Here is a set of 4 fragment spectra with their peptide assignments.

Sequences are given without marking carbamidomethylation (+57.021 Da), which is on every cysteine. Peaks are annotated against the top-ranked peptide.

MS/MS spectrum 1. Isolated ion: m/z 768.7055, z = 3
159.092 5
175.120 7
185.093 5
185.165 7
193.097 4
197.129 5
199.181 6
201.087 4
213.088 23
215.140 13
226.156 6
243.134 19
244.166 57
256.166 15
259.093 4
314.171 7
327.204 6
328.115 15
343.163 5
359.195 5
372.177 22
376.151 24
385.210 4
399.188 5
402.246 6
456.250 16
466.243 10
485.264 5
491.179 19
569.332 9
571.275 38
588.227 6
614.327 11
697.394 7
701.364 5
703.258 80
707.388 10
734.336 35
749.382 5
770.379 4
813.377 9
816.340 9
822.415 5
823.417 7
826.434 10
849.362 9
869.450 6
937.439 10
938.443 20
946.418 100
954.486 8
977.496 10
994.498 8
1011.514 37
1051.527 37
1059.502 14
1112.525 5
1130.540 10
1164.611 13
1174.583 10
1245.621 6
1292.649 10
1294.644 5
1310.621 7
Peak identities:
ion	m/z
y8	946.42
int. PDYPDD	703.26
y2	244.17
y5	571.28
b10	1011.51
y6	734.34
int. PDY	376.15
int. PD	213.09
int. EL	243.13
int. DYPD	491.18
b5	456.25
int. PDD	328.12
b3	256.17
y9	1059.50
int. EL-CO	215.14
y10	1130.54
b11	1174.58
b8	826.43
b6	569.33
y7	849.36
b9	954.49
b7	697.39
int. IAE	314.17
y2-H2O	226.16
b12	1245.62
b4	327.20
y10-H2O	1112.53
y3	359.20
int. PD-CO	185.09
int. AIAE	385.21
int. AE	201.09
Top candidate: AAIAELQEQGYALPDYPDDPK
Est. probability: 0.99
Elemental formula: C103H154N24O36; Theoretical neutral mass: 2303.0958 Da; Precursor mass error: -0.5 ppm; Share of listed intensity explained: 68%; Bond coverage: 16 of 20; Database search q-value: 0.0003

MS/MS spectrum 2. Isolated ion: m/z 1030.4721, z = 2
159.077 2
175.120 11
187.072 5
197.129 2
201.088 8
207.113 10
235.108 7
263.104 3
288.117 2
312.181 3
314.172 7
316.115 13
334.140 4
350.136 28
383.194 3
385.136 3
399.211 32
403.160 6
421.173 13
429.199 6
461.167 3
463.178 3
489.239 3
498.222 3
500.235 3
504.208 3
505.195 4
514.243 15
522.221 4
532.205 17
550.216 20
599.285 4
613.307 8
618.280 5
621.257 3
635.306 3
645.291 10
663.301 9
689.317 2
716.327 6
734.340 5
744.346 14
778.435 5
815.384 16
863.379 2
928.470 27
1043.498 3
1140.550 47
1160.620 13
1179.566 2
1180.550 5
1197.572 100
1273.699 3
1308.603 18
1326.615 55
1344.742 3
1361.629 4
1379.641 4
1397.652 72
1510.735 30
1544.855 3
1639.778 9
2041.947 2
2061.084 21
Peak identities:
ion	m/z
y11	1197.57
y13	1397.65
y12	1326.62
y10	1140.55
y3	399.21
y14	1510.74
b3	350.14
y8	928.47
b5	550.22
y12-H2O	1308.60
b5-H2O	532.21
y7	815.38
y4	514.24
y6	744.35
b4	421.17
int. DAE	316.12
y1	175.12
a2	207.11
b6-H2O	645.29
b6	663.30
y15	1639.78
y5	613.31
int. AE	201.09
int. AEL	314.17
b2	235.11
b4-H2O	403.16
b7-H2O	716.33
int. DAEL	429.20
b7	734.34
int. DA	187.07
y11-NH3	1180.55
y11^2	599.29
a5	522.22
y13-H2O	1379.64
int. FDA	334.14
y9	1043.50
int. FD	263.10
y2	312.18
a6	635.31
int. GPDL	383.19
b8	863.38
int. DA-CO	159.08
y11-H2O	1179.57
Top candidate: SFDAELAEGPDLAMVDSHR
Est. probability: 0.99
Elemental formula: C87H134N24O32S; Theoretical neutral mass: 2058.9317 Da; Precursor mass error: -1.0 ppm; Share of listed intensity explained: 88%; Bond coverage: 17 of 18; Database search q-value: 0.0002

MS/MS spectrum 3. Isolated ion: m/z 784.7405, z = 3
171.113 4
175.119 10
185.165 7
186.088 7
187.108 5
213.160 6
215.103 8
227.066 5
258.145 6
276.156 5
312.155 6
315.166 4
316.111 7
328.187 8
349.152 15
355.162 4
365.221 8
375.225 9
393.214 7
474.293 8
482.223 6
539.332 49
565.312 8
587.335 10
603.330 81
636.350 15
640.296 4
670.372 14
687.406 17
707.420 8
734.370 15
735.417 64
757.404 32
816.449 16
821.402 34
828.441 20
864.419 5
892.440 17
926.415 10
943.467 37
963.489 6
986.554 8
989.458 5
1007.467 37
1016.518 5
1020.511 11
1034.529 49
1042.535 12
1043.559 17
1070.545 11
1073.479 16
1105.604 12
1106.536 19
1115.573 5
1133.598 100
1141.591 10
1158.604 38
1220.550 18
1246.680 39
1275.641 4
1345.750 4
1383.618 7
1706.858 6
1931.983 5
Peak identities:
ion	m/z
b11	1133.60
y5	603.33
b7	735.42
y5-CH4SO	539.33
b10	1034.53
b12	1246.68
y9-CH4SO	943.47
y9	1007.47
y7	821.40
b15-H2O^2	757.40
y8-CH4SO	828.44
y10	1106.54
y8	892.44
b6	636.35
y6	734.37
y6-CH4SO	670.37
y10-CH4SO	1042.54
a11	1105.60
y1	175.12
int. DVI	328.19
int. DV	215.10
a7	707.42
int. VI-CO	185.17
int. VI	213.16
y9-H2O	989.46
b10-H2O	1016.52
int. DV-CO	187.11
b2	171.11
b13	1345.75
Top candidate: GITNLHVPSDVIVDASMPAM[Oxidation]IR
Est. probability: 0.95
Competing matches: GITNLHVPSDVIVDASM[Oxidation]PAMIR 0.05
Elemental formula: C101H170N28O32S2; Theoretical neutral mass: 2351.1977 Da; Precursor mass error: +0.8 ppm; Share of listed intensity explained: 69%; Bond coverage: 12 of 21

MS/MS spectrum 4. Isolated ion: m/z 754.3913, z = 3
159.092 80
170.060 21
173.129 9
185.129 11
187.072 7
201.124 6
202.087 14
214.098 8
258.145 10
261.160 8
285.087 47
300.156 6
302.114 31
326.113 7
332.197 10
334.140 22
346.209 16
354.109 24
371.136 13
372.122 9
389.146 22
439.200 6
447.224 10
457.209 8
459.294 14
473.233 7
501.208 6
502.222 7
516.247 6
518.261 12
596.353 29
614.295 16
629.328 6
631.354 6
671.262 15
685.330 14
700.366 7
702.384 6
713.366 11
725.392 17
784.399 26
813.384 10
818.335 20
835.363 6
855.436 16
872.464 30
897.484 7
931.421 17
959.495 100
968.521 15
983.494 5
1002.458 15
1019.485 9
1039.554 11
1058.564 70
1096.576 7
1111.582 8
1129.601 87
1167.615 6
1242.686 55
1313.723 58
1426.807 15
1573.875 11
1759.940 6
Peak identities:
ion	m/z
y8	959.50
y10	1129.60
Imm-W	159.09
y9	1058.56
y12	1313.72
y11	1242.69
b2	302.11
y7	872.46
y5	596.35
b3	389.15
int. GEF	334.14
y6	725.39
y7-NH3	855.44
y3	346.21
y13	1426.81
y4	459.29
b3-H2O	371.14
y14	1573.88
int. LA	185.13
int. FLA	332.20
y2-NH3	258.15
int. LGEF	447.22
int. SL-CO	173.13
b9	1019.49
y10-H2O	1111.58
int. FL	261.16
int. GE	187.07
int. SFEH	501.21
int. SL	201.12
y16	1759.94
int. LGE	300.16
b7	835.36
Top candidate: WDSLGEFLALAVSFEHLAQK
Est. probability: 0.99
Elemental formula: C106H157N25O30; Theoretical neutral mass: 2260.1528 Da; Precursor mass error: -0.3 ppm; Share of listed intensity explained: 67%; Bond coverage: 15 of 19; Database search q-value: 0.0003

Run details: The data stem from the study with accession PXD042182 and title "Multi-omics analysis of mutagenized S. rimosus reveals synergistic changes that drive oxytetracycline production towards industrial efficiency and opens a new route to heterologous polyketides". Origin (species): Streptomyces rimosus subsp. rimosus. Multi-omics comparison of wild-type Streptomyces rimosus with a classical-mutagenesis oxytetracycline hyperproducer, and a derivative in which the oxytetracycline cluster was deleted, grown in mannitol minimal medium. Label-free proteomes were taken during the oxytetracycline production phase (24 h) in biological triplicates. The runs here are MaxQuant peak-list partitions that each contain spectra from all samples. Digested with trypsin. Acquisition was done on Q Exactive HF. Where isotope peaks gave a fragment's charge, it was converted to its singly charged m/z.